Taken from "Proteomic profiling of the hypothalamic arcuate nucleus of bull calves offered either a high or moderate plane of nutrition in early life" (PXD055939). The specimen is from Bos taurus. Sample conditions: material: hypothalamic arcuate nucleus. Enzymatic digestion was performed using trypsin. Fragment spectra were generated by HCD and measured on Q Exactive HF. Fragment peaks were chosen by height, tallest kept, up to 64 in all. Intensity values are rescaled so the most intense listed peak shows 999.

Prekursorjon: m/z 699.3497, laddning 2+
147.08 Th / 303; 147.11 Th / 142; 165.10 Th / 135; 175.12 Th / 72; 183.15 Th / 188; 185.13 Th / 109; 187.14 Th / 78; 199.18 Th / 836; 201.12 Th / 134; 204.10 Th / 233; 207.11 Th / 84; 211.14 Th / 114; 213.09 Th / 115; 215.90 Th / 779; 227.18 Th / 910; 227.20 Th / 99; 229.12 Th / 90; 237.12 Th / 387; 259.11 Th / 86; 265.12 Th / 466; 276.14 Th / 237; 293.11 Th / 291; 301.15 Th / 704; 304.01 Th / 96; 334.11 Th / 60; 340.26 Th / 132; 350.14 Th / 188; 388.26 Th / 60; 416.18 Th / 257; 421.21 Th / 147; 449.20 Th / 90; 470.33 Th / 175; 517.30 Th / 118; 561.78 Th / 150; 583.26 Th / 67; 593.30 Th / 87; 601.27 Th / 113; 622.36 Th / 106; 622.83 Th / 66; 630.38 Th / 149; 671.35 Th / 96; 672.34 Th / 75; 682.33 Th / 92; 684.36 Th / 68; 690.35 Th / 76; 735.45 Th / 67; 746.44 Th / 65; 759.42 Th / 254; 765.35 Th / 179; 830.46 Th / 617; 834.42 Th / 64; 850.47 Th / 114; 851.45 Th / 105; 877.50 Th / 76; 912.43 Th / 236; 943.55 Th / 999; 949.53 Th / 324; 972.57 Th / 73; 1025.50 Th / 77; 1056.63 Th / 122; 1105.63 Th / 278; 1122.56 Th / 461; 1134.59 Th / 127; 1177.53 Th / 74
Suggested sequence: FQPLFGDFAAER
ID confidence: 90%
Modifications: none
Calculated mass: 1396.6776 Da
Matched intensity: 12%
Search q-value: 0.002
Protein match: Ribosome biogenesis regulatory protein homolog (RRS1, Q2KIH4)
Residues whose order the peaks leave open: F1-Q2, F8-E11
Annotated peaks: 175.12 -> y1, 259.11 -> b2-NH3, 276.14 -> b2, 561.78 -> y10^2+, 593.30 -> y5, 690.35 -> b6, 765.35 -> y7, 912.43 -> y8, 1025.50 -> y9, 1122.56 -> y10
Probably mixed in: YEGVVDIFQTVK (2+, m/z 699.37): 147.11 -> y1, 293.11 -> b2, 350.14 -> b3, 622.36 -> y5, 850.47 -> y7, 949.53 -> y8, 1105.63 -> y10